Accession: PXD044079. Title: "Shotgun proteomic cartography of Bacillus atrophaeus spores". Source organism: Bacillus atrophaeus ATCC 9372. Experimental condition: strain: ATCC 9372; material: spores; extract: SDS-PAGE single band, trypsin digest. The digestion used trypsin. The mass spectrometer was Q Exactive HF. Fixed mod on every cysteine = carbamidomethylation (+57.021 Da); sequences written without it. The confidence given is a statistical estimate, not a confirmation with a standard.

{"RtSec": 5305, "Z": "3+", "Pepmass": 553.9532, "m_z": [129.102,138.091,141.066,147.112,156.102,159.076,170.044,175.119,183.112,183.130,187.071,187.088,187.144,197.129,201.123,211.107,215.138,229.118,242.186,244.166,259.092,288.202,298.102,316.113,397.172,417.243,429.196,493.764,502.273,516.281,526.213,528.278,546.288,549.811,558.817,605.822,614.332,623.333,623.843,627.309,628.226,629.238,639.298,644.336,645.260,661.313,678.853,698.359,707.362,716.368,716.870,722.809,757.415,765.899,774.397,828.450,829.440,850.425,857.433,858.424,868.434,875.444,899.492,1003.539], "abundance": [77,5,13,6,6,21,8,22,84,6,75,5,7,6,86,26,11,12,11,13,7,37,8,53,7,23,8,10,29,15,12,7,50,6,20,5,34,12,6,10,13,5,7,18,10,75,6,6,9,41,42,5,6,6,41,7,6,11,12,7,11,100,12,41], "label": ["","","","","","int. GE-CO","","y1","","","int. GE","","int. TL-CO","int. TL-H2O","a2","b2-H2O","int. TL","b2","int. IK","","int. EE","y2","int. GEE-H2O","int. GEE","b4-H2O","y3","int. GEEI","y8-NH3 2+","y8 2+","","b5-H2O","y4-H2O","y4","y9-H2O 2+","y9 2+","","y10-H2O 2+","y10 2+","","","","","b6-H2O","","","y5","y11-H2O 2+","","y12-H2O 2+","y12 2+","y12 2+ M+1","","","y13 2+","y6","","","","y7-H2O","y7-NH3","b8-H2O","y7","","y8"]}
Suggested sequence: EVGEEIKTLDEELR
Conf.: secure, 99%
Formula: C70H118N18O28; Monoisotopic mass: 1658.8363 Da; Error: +0.9 ppm; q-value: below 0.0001; Source protein: Serine--tRNA ligase (serS, A0ABM5M3A6); Species: Bacillus atrophaeus; Observed mass: 1658.838 Da; Order not fixed by the main ion series: G3-E4
Likely co-fragmented peptide: QAAENMIAAIQGNTPK/3 at m/z 552.95, with y1 at 147.112, y2 at 244.166, y6 at 644.336, b6 at 645.260, y7 at 757.415, y8 at 828.450, y9 at 899.492